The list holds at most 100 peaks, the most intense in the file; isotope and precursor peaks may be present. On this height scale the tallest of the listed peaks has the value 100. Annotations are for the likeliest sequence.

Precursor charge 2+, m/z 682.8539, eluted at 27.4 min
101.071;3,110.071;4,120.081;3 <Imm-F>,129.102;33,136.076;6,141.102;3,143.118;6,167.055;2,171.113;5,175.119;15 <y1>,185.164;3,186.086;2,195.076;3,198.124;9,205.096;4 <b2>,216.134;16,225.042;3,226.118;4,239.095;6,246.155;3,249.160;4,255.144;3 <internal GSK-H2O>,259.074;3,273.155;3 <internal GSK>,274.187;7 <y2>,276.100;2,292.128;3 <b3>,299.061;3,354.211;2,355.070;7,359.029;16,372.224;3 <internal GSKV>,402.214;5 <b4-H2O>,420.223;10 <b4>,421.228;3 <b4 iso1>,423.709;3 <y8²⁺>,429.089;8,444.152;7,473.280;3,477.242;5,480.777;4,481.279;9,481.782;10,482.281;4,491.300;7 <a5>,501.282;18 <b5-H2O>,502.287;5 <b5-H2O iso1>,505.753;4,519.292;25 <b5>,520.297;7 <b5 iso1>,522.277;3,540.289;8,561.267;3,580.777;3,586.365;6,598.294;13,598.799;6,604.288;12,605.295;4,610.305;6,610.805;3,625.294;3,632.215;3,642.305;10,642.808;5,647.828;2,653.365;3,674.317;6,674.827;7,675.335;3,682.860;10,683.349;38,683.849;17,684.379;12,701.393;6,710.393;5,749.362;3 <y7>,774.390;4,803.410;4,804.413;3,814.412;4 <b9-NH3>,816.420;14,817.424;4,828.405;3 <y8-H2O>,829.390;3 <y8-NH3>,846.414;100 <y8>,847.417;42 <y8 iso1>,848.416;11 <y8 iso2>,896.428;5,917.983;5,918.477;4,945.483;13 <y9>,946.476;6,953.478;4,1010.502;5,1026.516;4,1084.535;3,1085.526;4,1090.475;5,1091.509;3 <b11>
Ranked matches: {"FGSKVPGSAMEVR": "99%"}
Chemical formula: C59H97N17O18S; Precursor error: +1.0 ppm; Cleavages seen: 7 of 12; Precursor neutral mass: 1363.693 Da; Order taken from the database: F1-G2, G7-E11

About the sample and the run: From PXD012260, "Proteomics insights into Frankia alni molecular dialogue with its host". This sample is of Frankia alni ACN14a origin. The sample: strain: ACN14a. Digestion was done with trypsin. The instrument was Q Exactive.